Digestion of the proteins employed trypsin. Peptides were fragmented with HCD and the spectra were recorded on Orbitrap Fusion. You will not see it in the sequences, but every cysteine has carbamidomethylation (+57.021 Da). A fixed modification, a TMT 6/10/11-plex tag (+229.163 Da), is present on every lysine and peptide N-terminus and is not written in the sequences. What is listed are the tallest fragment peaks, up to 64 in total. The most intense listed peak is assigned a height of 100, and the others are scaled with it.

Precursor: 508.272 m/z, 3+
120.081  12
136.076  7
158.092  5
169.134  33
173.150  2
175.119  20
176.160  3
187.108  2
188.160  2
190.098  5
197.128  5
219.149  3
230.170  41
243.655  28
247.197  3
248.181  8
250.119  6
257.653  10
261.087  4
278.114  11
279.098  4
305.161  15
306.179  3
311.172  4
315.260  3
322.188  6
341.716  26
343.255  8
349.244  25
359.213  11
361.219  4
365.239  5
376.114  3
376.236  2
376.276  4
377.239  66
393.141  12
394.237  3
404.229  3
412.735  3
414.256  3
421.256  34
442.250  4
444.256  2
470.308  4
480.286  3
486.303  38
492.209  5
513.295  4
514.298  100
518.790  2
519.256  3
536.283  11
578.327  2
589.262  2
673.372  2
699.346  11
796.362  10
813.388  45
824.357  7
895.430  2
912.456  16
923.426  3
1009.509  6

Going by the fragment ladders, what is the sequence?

Neutral precursor mass: 1521.794 Da, from m/z 508.272 at charge 3+.

Beginning at water plus a proton (19.018), read the y ions from the C-terminus:
y1 175.119: +156.101 = R
y2 322.188: +147.069 = F
y3 421.256: +99.068 = V
y4 536.283: +115.027 = D
y5 699.346: +163.063 = Y
y6 813.388: +114.042 = N
y7 912.456: +99.068 = V
y8 1009.509: +97.053 = P
Step from the last y ion to MH+: 513.29 = a gap (could be F + H, after taking off the terminal +229.16, in either order)

Series: b; read from: N-terminus; start: a proton (1.007):
b1 377.239: +376.232 = F with the terminal +229.16
b2 514.298: +137.059 = H

Peptide matched to the spectrum: FHPVNYDVFR, computed mass 1521.793 Da.

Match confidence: almost certain
Assigned peaks: 175.12: y1 | 322.19: y2 | 421.26: y3 | 536.28: y4 | 699.35: y5 | 813.39: y6 | 912.46: y7 | 1009.51: y8 | 377.24: b1 | 514.30: b2 | 257.65: b2(2+) | 306.18: b3(2+) | 412.74: b5(2+) | 158.09: y1-17 | 305.16: y2-17 | 404.23: y3-17 | 519.26: y4-17 | 796.36: y6-17 | 895.43: y7-17 | 349.24: a1 | 486.30: a2 | 169.13: internal PV-28 | 197.13: internal PV | 250.12: internal NY-28 | 278.11: internal NY | 279.10: internal YD | 311.17: internal PVN | 393.14: internal NYD | 492.21: internal VNYD | 589.26: internal PVNYD | 120.08: immonium F | 136.08: immonium Y | 230.17: intact tag